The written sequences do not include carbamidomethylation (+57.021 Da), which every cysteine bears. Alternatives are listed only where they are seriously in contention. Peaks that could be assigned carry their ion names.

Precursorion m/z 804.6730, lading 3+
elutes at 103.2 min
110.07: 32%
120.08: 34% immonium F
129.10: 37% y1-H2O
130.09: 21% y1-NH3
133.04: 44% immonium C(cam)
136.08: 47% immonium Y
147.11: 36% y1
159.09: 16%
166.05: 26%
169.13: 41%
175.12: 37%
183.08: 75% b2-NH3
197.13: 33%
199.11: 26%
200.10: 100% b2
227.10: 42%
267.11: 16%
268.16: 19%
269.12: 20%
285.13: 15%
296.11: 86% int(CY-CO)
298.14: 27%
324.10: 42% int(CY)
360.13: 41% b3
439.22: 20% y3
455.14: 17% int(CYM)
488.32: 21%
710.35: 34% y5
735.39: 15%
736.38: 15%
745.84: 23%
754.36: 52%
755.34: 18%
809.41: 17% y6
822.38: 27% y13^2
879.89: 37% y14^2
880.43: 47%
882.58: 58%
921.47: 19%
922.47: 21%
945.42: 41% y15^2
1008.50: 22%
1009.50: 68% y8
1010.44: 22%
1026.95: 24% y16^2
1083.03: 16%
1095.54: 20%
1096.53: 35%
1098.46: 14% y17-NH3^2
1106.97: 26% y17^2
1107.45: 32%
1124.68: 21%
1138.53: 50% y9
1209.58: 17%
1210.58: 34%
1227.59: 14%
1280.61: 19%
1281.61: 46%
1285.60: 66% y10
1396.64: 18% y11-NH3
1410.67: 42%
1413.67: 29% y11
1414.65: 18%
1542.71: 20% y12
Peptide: AQCYMDTEQFEEAVRDYEK
Match confidence: secure, 99%
Formula: C102H150N26O38S2; Calculated monoisotopic mass: 2411.0046 Da; Precursor error: -3.1 ppm; Intensity explained: 52%; Bonds covered: 14 of 18; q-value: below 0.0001; From protein: DnaJ homolog subfamily C member 7 (Dnajc7, Q9QYI3); Protein's organism: Mus musculus; Residues whose order the peaks leave open: A1-Q2, E12-A13, R15-D16, Y17-E18

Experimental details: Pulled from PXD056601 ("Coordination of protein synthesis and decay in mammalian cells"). organism=Mus musculus. Enzymatic digestion was performed using trypsin. MS2 spectra: HCD, acquired on Orbitrap Exploris 480.